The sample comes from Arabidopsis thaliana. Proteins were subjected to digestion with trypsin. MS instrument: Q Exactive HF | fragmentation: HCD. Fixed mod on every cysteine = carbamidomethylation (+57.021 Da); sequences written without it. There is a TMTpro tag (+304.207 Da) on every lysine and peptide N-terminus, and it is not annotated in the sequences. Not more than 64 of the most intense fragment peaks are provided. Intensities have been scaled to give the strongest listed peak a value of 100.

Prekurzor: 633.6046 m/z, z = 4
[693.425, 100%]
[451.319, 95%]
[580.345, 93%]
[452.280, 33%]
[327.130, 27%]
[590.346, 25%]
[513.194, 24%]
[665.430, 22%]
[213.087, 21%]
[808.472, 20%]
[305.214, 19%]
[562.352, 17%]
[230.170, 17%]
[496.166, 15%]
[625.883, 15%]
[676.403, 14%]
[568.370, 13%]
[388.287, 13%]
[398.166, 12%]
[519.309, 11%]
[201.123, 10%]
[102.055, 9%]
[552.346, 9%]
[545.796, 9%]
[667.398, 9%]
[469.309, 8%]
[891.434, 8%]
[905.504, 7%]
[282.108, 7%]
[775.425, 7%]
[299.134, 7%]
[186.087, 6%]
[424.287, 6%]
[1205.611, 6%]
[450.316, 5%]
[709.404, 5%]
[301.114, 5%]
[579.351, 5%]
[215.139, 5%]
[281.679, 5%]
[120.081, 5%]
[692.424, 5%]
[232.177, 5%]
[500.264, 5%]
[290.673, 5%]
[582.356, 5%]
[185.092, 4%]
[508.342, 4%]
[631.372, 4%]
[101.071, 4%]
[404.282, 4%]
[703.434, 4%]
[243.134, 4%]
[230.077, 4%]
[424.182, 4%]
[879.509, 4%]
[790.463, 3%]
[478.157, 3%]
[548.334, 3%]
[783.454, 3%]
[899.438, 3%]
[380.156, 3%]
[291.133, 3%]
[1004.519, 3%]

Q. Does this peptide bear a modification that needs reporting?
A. Negative.

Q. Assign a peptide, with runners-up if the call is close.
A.
  VDAIKDTLENDEEK, probability 0.99

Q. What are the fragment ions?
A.
m/z 102.06: imm E
m/z 281.68: y2-H2O++
m/z 305.21: whole tag
m/z 404.28: b1
m/z 451.32: y1
m/z 519.31: b2
m/z 562.35: a3
m/z 568.37: b5++
m/z 590.35: b3
m/z 625.88: b6++
m/z 667.40: b7-H2O++
m/z 676.40: b7++
m/z 703.43: b4
m/z 709.40: y3